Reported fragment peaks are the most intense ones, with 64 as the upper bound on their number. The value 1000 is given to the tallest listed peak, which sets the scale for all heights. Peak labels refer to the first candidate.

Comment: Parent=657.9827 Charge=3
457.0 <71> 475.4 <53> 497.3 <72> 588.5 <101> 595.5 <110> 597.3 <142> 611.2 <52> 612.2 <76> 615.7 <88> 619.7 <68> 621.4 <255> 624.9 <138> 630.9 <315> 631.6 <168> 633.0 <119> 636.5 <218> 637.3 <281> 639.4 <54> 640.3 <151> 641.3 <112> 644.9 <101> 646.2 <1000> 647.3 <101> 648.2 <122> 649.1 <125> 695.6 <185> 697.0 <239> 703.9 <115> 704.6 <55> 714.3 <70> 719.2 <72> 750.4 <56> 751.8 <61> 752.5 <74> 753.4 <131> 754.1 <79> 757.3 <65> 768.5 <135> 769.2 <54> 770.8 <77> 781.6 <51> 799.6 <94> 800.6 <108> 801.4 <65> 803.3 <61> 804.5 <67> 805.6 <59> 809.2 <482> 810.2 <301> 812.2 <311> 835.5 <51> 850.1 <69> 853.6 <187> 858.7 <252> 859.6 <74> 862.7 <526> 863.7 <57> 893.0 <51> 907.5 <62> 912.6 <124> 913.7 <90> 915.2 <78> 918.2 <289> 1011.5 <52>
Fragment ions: 475.4 y3 +YHR; 588.5 y4 +L; 719.2 y5 +M; 907.5 y7 +ST; 703.9 y12^2; 768.5 y13^2 +E; 812.2 y14^2 +S; 862.7 y15^2 +T; 750.4 b7
Ranking:
* M[Oxidation]TTSEIAAMLSTMLYHR [very high, 99%]
PTMs: oxidation on M1
Explained intensity: 16%
Bond coverage: 9 of 16
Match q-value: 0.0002
Neutral mass: 1970.926 Da

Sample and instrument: Biological source: Magallana gigas. Conditions of this sample: material: gill mitochondria; extract: phosphoprotein-enriched mitochondrial proteins. The protease here was trypsin. Fragment masses are of low resolution, good to about 0.5 m/z.